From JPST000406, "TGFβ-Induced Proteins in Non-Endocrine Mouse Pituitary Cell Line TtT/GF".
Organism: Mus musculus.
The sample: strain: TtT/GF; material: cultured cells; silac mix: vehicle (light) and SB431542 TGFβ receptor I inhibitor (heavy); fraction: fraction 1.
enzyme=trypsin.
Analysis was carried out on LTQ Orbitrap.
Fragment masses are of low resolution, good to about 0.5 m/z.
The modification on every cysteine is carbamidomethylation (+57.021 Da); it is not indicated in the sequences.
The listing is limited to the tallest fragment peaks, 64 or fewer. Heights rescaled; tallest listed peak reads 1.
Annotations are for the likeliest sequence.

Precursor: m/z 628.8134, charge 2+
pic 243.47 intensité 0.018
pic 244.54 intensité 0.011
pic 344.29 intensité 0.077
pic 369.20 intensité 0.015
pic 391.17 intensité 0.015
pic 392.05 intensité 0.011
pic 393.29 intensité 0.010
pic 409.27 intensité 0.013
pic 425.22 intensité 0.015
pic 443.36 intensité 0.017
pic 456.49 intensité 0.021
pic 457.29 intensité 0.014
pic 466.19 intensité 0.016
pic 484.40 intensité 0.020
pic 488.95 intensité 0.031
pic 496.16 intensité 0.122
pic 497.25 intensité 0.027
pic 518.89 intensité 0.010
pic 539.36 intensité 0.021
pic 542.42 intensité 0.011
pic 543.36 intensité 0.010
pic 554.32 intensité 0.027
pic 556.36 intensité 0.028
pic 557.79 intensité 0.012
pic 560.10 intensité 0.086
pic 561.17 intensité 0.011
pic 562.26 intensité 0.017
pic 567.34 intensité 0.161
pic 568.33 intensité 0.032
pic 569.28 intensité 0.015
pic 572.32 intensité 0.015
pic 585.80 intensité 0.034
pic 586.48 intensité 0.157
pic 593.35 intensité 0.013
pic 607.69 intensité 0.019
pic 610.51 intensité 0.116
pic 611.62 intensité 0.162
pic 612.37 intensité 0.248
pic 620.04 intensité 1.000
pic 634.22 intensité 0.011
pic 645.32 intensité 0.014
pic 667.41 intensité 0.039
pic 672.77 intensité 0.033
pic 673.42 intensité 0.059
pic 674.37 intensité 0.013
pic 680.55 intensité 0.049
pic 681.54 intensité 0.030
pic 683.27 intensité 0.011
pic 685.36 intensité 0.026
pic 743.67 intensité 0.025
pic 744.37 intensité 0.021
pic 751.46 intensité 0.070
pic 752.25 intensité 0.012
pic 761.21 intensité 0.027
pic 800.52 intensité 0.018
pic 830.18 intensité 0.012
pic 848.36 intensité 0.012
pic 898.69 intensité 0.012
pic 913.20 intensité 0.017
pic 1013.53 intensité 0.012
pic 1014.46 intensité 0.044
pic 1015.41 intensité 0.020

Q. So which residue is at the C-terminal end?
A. Lysine, i.e. K.

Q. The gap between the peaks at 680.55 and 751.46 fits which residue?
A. They sit 70.91 apart, and that matches alanine (A) (residue mass 71.04).

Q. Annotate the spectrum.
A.
496.16,y4
567.34,y5 +A
680.55,y6 +L
751.46,y7 +A
761.21,b7
560.10,b5-NH3
673.42,b6-NH3
744.37,b7-NH3
620.04,parent-H2O^2
497.25,y4 iso1
561.17,b5-NH3 iso1
568.33,y5 iso1
674.37,b6-NH3 iso1

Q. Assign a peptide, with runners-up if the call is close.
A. QDDFALASQQK[Label:13C(6)]
Match confidence: 99%
Alternatives: none close

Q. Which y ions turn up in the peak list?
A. y4, y5, y6 and y7.